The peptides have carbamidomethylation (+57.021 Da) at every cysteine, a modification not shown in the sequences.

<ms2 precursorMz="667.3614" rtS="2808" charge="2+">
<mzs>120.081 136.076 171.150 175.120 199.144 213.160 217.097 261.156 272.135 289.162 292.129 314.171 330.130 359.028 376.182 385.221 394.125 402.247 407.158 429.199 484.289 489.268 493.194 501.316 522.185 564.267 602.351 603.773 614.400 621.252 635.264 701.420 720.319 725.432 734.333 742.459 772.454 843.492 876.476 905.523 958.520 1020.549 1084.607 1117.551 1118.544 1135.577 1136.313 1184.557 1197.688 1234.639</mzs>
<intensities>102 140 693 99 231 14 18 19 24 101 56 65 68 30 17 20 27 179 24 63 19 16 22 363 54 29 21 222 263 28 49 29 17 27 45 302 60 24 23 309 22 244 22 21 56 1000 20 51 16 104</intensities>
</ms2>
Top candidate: VVDDYQIVINR
How sure: 99%
Modified residues: none; Elemental formula: C59H96N16O19; Precursor mass error: +3.4 ppm; Share of listed intensity explained: 84%; Protein match: Uncharacterized protein (BruAb1_0811, Q57DV6); Residues: 14-24; Taxon: Brucella abortus
Peak assignments: 136.08 (imm. Y) | 171.15 (a2) | 175.12 (y1) | 199.14 (b2) | 213.16 (IV internal) | 272.14 (y2-NH3) | 289.16 (y2) | 292.13 (YQ internal) | 314.17 (b3) | 330.13 (VDD internal) | 385.22 (y3-NH3) | 394.13 (DDY internal) | 402.25 (y3) | 407.16 (DYQ internal) | 429.20 (b4) | 484.29 (y4-NH3) | 493.19 (VDDY internal) | 501.32 (y4) | 522.19 (DDYQ internal) | 614.40 (y5) | 720.32 (b6) | 725.43 (y6-NH3) | 742.46 (y6) | 905.52 (y7) | 1020.55 (y8) | 1118.54 (y9-NH3) | 1135.58 (y9) | 1234.64 (y10)

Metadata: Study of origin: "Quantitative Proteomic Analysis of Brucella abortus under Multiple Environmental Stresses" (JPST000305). Derived from Brucella abortus. Digestion: trypsin. The instrument used was Q Exactive.